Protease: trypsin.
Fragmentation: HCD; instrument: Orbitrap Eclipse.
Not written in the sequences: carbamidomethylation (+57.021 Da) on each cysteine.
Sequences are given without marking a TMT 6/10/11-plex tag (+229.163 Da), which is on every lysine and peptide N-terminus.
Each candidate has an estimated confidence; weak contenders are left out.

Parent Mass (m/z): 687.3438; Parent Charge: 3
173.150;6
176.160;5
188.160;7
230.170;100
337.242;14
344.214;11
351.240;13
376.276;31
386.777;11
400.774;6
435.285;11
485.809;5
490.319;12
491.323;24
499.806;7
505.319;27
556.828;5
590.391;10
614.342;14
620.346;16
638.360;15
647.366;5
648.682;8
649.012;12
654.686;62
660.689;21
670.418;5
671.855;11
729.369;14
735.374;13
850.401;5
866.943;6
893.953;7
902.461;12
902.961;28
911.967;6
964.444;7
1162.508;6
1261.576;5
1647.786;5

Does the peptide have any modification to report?
Yes. On the peptide: phosphorylation on S4.

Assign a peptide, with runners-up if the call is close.
NKVS[+79.9663]ENDDDEK (0.99)

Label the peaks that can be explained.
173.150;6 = ?
176.160;5 = ?
188.160;7 = ?
230.170;100 = intact tag
337.242;14 = ?
344.214;11 = b1
351.240;13 = b2²⁺
376.276;31 = y1
386.777;11 = ?
400.774;6 = b3²⁺
435.285;11 = b4-H3PO4²⁺
485.809;5 = ?
490.319;12 = ?
491.323;24 = ?
499.806;7 = b5-H3PO4²⁺
505.319;27 = y2
556.828;5 = b6-H3PO4²⁺
590.391;10 = ?
614.342;14 = b7-H3PO4²⁺
620.346;16 = y3
638.360;15 = ?
647.366;5 = ?
648.682;8 = ?
649.012;12 = ?
654.686;62 = prec-H3PO4³⁺
660.689;21 = ?
670.418;5 = ?
671.855;11 = b8-H3PO4²⁺
729.369;14 = b9-H3PO4²⁺
735.374;13 = y4
850.401;5 = y5
866.943;6 = ?
893.953;7 = ?
902.461;12 = ?
902.961;28 = ?
911.967;6 = ?
964.444;7 = y6
1162.508;6 = y8-H3PO4
1261.576;5 = y9-H3PO4
1647.786;5 = ?

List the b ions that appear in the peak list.
b1, b2 and b3.

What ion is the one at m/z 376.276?
The peak at m/z 376.276 belongs to y1, i.e. the last residue (K), charge 1+.

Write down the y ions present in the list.
y1, y2, y3, y4, y5 and y6.

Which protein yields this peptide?
Translocon component PTEX150 (PF3D7_1436300, Q8ILA1), residues 957 to 967.